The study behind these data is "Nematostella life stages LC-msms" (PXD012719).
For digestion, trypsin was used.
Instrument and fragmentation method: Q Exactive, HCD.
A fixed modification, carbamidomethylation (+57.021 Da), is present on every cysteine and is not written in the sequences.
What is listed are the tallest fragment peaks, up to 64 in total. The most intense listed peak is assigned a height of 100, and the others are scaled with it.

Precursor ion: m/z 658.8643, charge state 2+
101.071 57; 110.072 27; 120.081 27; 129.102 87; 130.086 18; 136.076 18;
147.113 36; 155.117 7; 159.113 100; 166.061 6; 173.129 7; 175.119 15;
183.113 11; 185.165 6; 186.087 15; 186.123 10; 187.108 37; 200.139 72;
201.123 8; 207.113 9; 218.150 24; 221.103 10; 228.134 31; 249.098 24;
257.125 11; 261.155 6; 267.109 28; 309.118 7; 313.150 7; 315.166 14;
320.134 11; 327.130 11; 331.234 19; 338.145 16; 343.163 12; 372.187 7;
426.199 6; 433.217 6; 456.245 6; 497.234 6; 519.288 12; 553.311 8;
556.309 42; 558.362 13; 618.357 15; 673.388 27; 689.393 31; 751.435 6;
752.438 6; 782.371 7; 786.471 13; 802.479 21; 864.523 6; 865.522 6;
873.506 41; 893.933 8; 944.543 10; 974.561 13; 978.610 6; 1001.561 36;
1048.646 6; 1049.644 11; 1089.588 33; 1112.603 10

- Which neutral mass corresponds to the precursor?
  1315.714 Da, found by subtracting 1.00728 from the m/z and multiplying the difference by 2.

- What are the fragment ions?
  175.12 y1 +R, 519.29 y5, 618.36 y6 +V, 689.39 y7 +A, 802.48 y8 +I, 974.56 y10 +TA, 1089.59 y11 +D, 228.13 b2 +NI, 343.16 b3 +D, 426.20 b4-H2O, 497.23 b5-H2O, 200.14 a2, 315.17 a3

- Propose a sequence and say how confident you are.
  NIDTAIAVSSGLR
P(correct): 0.99
Competing matches: none in contention
Looks chimeric with: SVQGASLDNILAK (2+, m/z 658.36): 147.11 y1, 187.11 b2, 218.15 y2, 331.23 y3, 372.19 b4, 558.36 y5, 673.39 y6, 786.47 y7, 873.51 y8, 944.54 y9, 1001.56 y10